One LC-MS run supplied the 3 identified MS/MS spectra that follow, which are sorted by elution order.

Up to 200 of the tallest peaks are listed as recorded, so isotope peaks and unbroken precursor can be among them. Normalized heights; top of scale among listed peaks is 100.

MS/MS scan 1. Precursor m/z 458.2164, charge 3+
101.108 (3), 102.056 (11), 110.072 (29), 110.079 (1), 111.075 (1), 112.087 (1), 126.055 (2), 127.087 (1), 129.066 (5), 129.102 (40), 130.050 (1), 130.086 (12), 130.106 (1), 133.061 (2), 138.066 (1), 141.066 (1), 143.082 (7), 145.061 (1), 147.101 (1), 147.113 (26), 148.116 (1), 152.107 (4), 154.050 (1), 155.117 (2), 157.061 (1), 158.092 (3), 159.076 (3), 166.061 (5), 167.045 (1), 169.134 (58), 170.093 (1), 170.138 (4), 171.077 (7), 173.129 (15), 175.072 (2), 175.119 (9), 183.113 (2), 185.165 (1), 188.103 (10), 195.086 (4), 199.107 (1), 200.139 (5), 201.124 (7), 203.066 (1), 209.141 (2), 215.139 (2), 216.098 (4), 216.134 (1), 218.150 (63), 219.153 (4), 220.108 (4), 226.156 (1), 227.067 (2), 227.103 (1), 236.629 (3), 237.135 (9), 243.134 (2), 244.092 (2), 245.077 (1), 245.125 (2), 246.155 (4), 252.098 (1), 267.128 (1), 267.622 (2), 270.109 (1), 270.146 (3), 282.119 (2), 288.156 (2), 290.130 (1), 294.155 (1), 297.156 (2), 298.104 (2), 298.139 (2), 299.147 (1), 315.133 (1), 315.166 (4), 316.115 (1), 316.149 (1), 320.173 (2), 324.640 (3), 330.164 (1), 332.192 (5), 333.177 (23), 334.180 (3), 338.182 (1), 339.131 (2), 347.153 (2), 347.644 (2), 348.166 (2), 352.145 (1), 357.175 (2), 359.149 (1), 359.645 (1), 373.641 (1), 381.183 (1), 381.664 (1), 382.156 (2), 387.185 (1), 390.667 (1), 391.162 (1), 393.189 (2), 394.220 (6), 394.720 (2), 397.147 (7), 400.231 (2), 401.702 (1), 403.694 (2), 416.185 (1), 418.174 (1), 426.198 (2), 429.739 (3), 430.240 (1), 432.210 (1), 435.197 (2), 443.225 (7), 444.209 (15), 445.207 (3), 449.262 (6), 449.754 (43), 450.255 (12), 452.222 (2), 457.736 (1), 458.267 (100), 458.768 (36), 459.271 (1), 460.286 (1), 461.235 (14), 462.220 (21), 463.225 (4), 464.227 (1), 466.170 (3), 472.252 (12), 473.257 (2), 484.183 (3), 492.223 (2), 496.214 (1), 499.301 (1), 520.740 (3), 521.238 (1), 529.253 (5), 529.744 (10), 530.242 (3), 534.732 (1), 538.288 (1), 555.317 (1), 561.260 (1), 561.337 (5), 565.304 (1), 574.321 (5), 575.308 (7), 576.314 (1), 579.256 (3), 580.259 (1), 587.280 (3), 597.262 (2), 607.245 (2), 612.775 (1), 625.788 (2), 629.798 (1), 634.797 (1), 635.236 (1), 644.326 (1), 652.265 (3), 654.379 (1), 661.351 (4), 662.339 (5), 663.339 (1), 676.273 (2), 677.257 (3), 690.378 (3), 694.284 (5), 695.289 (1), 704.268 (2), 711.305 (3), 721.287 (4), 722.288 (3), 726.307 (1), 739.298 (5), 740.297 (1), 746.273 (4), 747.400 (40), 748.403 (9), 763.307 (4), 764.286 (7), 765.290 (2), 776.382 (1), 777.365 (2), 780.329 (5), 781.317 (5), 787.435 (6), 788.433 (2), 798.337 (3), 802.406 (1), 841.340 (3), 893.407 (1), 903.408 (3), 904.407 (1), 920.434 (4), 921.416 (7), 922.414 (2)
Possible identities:
- QDGEREPVEGEK	highly likely, 90%
Monoisotopic mass: 1371.6266 Da
Mass error: +0.5 ppm
Bond coverage: 5 of 11
Identified fragments:
mz,ion
101.108,imm K
102.056,imm E
112.087,imm R-NH3
129.102,y1-H2O+
130.086,y1-NH3+
130.106,y1-H2O+ isotope
147.113,y1+
148.116,y1+ isotope
216.098,a2+
227.067,b2-NH3+
244.092,b2+
315.166,y3-H2O+
316.149,y3-NH3+
333.177,y3+
334.180,y3+ isotope
444.209,y4-H2O+
462.220,y4+
463.225,y4+ isotope
464.227,y4+ 2nd isotope
472.252,y8++
520.740,b9++
521.238,b9++ isotope
893.407,b8-H2O+
Probable co-eluting peptide: NTVHGSDSLENAK/3 at m/z 457.89, with y2+ 218.150, y3+ 332.192, b4+ 452.222, y4+ 461.235, y5+ 574.321, y6+ 661.351, b7+ 711.305, y7+ 776.382, b8+ 798.337, y9+ 920.434

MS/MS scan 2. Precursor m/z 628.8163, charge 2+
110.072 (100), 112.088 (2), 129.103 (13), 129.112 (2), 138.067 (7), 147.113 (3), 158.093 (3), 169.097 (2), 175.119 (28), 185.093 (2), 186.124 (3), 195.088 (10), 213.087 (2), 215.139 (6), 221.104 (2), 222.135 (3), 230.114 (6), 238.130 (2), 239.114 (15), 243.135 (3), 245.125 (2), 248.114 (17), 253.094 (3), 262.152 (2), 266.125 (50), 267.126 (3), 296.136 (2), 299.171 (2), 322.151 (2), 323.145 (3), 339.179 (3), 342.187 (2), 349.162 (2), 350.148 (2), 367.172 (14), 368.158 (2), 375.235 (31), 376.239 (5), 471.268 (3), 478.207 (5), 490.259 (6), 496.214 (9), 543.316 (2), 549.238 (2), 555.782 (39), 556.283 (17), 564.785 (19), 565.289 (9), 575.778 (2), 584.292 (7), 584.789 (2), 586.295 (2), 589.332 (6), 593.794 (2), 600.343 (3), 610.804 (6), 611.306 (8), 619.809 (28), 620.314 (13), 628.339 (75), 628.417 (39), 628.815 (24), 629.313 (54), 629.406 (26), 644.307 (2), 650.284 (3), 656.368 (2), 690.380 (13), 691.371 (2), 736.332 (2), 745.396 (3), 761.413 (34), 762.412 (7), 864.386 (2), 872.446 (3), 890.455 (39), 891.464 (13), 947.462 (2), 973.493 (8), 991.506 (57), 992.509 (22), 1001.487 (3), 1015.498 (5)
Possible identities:
- AGHTEATVDLSR	almost certain, 99%
Monoisotopic mass: 1255.6157 Da
Mass error: +1.9 ppm
Bond coverage: 10 of 11
Identified fragments:
mz,ion
110.072,imm H
112.088,imm R-NH3
129.112,imm R
158.093,y1-NH3+
175.119,y1+
195.088,internal GH
221.104,internal HT-H2O
238.130,a3+
239.114,internal HT
245.125,y2-NH3+
248.114,b3-H2O+
262.152,y2+
266.125,b3+
267.126,b3+ isotope
296.136,internal GHT
339.179,a4+
349.162,b4-H2O+
350.148,internal HTE-H2O
367.172,b4+
368.158,internal HTE
375.235,y3+
376.239,y3+ isotope
478.207,b5-H2O+
490.259,y4+
496.214,b5+
549.238,b6-H2O+
555.782,y10-H2O++
556.283,y10-H2O++ isotope
564.785,y10++
565.289,y10++ isotope
584.292,y11-H2O++
584.789,y11-H2O++ isotope
589.332,y5+
619.809,precursor-H2O++
620.314,precursor-H2O++ isotope
628.815,precursor++
650.284,b7-H2O+
690.380,y6+
761.413,y7+
762.412,y7+ isotope
864.386,b9-H2O+
872.446,y8-H2O+
890.455,y8+
891.464,y8+ isotope
973.493,y9-H2O+
991.506,y9+
992.509,y9+ isotope

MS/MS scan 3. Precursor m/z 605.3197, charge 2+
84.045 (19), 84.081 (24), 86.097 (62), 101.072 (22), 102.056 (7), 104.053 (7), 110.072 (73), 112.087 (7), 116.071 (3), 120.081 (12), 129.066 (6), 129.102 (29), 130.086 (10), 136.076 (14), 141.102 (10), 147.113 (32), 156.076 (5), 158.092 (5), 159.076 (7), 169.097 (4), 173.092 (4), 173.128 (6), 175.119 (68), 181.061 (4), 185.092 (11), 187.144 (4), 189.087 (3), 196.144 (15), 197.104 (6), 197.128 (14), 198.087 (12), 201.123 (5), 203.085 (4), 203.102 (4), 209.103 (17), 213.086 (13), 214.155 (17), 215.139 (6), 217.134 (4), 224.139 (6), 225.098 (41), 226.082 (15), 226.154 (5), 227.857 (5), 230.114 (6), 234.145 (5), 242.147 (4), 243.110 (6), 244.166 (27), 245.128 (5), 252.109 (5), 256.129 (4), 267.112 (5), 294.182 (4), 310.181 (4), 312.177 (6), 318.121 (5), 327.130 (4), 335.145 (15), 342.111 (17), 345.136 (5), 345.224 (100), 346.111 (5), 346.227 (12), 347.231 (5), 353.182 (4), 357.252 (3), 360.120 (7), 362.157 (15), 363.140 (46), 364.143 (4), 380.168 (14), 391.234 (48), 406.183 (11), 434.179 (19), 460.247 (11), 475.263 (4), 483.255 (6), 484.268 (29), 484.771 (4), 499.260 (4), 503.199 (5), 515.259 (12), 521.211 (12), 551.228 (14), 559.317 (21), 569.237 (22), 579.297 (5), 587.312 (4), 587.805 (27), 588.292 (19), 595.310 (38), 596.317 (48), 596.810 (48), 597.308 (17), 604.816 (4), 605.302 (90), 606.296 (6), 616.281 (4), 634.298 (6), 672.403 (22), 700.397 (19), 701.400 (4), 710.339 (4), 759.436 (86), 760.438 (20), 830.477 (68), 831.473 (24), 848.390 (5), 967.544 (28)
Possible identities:
- QNHASLVDGIR	almost certain, 99%
Monoisotopic mass: 1208.6262 Da
Mass error: -1.1 ppm
Bond coverage: 8 of 10
Identified fragments:
mz,ion
84.045,imm Q-NH3
86.097,imm L/I
101.072,a1+
110.072,imm H
112.087,imm R-NH3
158.092,y1-NH3+
159.076,internal AS
173.128,internal SL-CO
175.119,y1+
201.123,internal SL
209.103,internal HA
225.098,b2-H2O+
226.082,b2-NH3+
243.110,b2+
252.109,internal NH
345.224,y3+
346.227,y3+ isotope
347.231,y3+ 2nd isotope
362.157,b3-H2O+
363.140,b3-NH3+
364.143,b3-NH3+ isotope
380.168,b3+
434.179,b4-NH3+
460.247,y4+
475.263,y9-H2O++
484.268,y9++
484.771,y9++ isotope
521.211,b5-NH3+
559.317,y5+
596.317,precursor-H2O++
596.810,precursor-NH3++
597.308,precursor-NH3++ isotope
634.298,b6-NH3+
672.403,y6+
759.436,y7+
760.438,y7+ isotope
830.477,y8+
831.473,y8+ isotope
848.390,b8-NH3+
967.544,y9+

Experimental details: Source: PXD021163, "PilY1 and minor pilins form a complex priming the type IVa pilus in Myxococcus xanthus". Organism: Myxococcus xanthus DK 1622. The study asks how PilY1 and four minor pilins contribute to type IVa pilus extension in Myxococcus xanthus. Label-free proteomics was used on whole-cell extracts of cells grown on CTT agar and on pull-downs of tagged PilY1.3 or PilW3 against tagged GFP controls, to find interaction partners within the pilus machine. enzyme=trypsin. These spectra were measured on Q Exactive.